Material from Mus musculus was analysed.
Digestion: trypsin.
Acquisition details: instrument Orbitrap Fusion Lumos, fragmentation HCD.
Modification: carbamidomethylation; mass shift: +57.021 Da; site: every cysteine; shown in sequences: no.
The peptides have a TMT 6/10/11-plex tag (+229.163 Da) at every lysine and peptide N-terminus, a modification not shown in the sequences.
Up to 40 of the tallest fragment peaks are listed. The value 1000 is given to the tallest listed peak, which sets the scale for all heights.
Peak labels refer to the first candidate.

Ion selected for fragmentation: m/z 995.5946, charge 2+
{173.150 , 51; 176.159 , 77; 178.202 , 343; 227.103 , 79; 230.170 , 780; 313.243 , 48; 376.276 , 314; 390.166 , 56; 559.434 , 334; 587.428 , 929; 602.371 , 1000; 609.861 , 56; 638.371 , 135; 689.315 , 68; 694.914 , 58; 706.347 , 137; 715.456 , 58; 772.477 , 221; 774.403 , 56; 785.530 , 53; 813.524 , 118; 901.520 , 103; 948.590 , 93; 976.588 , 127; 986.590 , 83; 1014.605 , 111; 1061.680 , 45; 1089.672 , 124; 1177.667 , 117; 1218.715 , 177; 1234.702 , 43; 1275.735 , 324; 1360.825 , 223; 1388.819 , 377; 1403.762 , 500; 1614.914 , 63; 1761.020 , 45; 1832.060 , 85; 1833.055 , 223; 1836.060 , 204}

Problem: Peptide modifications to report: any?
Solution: No, nothing to report.

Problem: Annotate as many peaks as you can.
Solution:
376.276,y1 +K
602.371,y3 +PE
715.456,y4 +L
772.477,y5 +G
901.520,y6 +E
1014.605,y7 +L
1177.667,y8 +Y
1403.762,y10 +PE
587.428,b1 +K
813.524,b3 +PE
976.588,b4 +Y
1089.672,b5 +L
1218.715,b6 +E
609.861,b6 2+
1275.735,b7 +G
638.371,b7 2+
1388.819,b8 +L
694.914,b8 2+
1614.914,b10 +PE
559.434,a1
785.530,a3
948.590,a4
1061.680,a5
1360.825,a8
986.590,precursor-H2O 2+
227.103,internal PE
390.166,internal PEY
689.315,internal PEYLEG
230.170,intact tag

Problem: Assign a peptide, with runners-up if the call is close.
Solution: KPEYLEGLPEK
Assignment confidence: 99%

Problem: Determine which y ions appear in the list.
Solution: y1, y3, y4, y5, y6, y7, y8 and y10.

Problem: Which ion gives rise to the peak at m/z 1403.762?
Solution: Identity of m/z 1403.762: y10 - the last 10 residues (PEYLEGLPEK), charge 1+.

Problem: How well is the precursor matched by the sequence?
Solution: -0.4 ppm, based on a calculated m/z of 995.5950.